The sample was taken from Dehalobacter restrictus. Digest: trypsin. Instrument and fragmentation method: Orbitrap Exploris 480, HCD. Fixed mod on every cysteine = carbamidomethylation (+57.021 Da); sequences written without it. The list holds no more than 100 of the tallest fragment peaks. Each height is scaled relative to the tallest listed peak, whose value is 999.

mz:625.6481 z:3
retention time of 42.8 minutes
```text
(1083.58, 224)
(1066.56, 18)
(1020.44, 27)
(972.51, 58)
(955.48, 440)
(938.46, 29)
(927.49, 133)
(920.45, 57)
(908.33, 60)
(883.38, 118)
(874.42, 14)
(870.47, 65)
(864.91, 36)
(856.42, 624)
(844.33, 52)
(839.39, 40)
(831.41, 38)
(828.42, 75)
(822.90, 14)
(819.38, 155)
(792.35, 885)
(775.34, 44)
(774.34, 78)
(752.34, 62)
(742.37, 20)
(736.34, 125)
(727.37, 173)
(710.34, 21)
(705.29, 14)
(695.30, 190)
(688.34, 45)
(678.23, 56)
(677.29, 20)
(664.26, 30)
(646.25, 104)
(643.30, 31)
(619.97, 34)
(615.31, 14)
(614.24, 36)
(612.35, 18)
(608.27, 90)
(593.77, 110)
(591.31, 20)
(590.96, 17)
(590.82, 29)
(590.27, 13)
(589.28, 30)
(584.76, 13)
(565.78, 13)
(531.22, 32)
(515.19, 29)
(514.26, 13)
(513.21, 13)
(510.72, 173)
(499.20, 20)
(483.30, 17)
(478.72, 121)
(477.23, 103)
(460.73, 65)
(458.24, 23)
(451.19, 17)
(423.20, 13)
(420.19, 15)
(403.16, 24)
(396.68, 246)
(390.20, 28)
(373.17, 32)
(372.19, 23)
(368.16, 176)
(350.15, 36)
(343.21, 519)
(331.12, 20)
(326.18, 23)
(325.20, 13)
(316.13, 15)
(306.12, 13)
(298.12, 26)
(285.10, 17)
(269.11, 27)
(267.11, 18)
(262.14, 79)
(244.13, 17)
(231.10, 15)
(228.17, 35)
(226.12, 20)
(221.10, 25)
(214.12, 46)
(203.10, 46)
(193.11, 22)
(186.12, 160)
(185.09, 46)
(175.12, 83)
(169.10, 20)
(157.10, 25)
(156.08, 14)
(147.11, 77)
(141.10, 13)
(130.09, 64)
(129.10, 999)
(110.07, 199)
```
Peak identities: y1 +K 147.11 | y2 +D 262.14 | y3 +Q 390.20 | y4 +S 477.23 | y5 +M 608.27 | y6 +S 695.30 | y7 +P 792.35 | y7^2 396.68 | y8 +K 920.45 | y8^2 460.73 | y14^2 831.41 | b2 +NV 214.12 | b4 +LR 483.30 | b5 +E 612.35 | b6 +D 727.37 | b7 +E 856.42 | b8 +V 955.48 | b9 +K 1083.58 | b10^2 +P 590.82 | b15^2 864.91 | y1-H2O 129.10 | y1-NH3 130.09 | y2-H2O 244.13 | y3-H2O 372.19 | y3-NH3 373.17 | y6-H2O 677.29 | y7-H2O 774.34 | y10-H2O^2 565.78 | y14-NH3^2 822.90 | b6-NH3 710.34 | b7-NH3 839.39 | b8-NH3 938.46 | b9-NH3 1066.56 | a2 186.12 | a7 828.42 | a8 927.49 | prec-NH3^3 619.97 | internal PS-CO 157.10 | internal PS 185.09 | internal VK 228.17 | internal PSM-H2O 298.12 | internal PSM 316.13 | internal SQD 331.12 | internal PSMS 403.16 | internal LRED 514.26 | internal PSMSQ 531.22 | internal PSMSQD 646.25
Match: NVLREDEVKPSMSQDK 99%
Molecular formula: C77H131N23O29S
Theoretical neutral mass: 1873.9204 Da
Precursor error: +1.1 ppm
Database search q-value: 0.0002
Source protein: Aspartyl/glutamyl-tRNA(Asn/Gln) amidotransferase subunit C (gatC, A0A857DL59)
Peptide ends: one end was not made by the enzyme